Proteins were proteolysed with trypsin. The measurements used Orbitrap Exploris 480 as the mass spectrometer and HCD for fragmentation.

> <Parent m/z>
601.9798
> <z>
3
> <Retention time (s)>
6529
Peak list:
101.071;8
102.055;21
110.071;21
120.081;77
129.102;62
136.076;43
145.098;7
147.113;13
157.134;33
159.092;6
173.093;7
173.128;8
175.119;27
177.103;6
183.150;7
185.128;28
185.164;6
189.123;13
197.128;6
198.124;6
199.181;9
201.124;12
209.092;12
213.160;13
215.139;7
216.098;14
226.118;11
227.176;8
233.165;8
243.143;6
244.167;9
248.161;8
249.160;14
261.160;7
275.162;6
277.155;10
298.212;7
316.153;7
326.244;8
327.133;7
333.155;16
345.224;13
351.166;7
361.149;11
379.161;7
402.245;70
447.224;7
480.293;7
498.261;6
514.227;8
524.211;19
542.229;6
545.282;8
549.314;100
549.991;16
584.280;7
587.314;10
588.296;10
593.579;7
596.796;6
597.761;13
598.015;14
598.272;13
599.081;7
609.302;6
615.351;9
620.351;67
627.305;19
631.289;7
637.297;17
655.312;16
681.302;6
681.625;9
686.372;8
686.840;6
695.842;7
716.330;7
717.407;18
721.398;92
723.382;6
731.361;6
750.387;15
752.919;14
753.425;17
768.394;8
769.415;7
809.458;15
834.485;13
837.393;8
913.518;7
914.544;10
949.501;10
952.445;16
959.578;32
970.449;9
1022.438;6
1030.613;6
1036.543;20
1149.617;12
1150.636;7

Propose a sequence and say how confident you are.
GGTYYILSDITAFGGIR
Estimated confidence: 99%
Other contenders: none found

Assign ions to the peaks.
175.119: y1 | 345.224: y3 | 402.245: y4 | 549.314: y5 | 275.162: y5++ | 620.351: y6 | 721.398: y7 | 834.485: y8 | 949.501: y9 | 1036.543: y10 | 1149.617: y11 | 216.098: b3 | 379.161: b4 | 542.229: b5 | 655.312: b6 | 768.394: b7 | 970.449: b9 | 361.149: b4-H2O | 524.211: b5-H2O | 637.297: b6-H2O | 750.387: b7-H2O | 952.445: b9-H2O | 351.166: a4 | 514.227: a5 | 145.098: internal-TA-CO | 173.093: internal-TA | 173.128: internal-LS-CO | 197.128: internal-IT-H2O | 199.181: internal-IL-CO | 201.124: internal-LS | 215.139: internal-IT | 227.176: internal-IL | 249.160: internal-YI-CO | 277.155: internal-YI | 327.133: internal-YY | 333.155: internal-AFGG | 120.081: imm F | 136.076: imm Y

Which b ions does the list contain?
b3, b4, b5, b6, b7 and b9.

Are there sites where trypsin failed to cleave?
Zero.